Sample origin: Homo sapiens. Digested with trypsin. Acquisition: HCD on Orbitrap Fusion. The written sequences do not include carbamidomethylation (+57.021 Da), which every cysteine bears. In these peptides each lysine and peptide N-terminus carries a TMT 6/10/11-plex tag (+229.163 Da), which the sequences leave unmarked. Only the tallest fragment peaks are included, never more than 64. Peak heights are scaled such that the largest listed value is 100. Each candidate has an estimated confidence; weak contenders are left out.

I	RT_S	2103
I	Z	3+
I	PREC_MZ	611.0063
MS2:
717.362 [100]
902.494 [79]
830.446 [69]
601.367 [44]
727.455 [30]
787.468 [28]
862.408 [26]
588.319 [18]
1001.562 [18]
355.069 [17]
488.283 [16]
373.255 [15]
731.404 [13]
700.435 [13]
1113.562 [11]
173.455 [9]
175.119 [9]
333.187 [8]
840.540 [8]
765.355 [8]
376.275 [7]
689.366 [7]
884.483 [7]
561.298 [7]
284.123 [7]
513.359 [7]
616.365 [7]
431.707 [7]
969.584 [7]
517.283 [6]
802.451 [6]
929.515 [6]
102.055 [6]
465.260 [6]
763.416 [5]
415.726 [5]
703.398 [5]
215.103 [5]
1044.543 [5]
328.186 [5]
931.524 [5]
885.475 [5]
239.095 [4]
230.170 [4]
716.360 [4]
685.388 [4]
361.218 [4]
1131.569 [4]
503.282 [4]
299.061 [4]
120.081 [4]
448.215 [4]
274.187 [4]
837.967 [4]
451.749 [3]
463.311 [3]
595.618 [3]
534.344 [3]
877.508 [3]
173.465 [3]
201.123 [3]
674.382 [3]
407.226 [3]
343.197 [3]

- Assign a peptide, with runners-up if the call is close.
  TEGAELVDSVLDVVR - secure

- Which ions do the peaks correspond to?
  175.119  y1
274.187  y2
373.255  y3
488.283  y4
601.367  y5
700.435  y6
787.468  y7
902.494  y8
451.749  y8++
1001.562  y9
517.283  b3
588.319  b4
717.362  b5
830.446  b6
929.515  b7
1044.543  b8
1131.569  b9
884.483  y8-H2O
885.475  y8-NH3
1113.562  b9-H2O
689.366  a5
802.451  a6
215.103  internal VD
328.186  internal LVD
102.055  imm E
230.170  cleaved tag

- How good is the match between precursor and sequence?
  The computed m/z is 611.0052; the error is therefore +1.8 ppm.

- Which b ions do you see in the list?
  b3, b4, b5, b6, b7, b8 and b9.